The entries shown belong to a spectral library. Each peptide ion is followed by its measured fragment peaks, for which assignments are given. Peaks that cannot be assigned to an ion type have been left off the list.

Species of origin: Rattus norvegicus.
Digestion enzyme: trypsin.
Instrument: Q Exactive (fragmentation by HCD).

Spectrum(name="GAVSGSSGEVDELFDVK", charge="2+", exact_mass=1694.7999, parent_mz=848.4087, mass=[147.112, 228.134, 246.183, 315.169, 361.207, 508.277, 621.366, 750.392, 865.422, 964.492, 1093.532, 1150.558, 1237.594, 1324.609, 1381.652, 1468.693], rel_int=[63.0, 78.3, 34.5, 29.6, 28.6, 46.3, 25.5, 21.1, 45.2, 51.8, 25.4, 83.7, 100.0, 68.4, 68.2, 76.2], annotation=["y1+", "b3+", "y2+", "b4+", "y3+", "y4+", "y5+", "y6+", "y7+", "y8+", "y9+", "y10+", "y11+", "y12+", "y13+", "y14+"])
Probability correct: 99%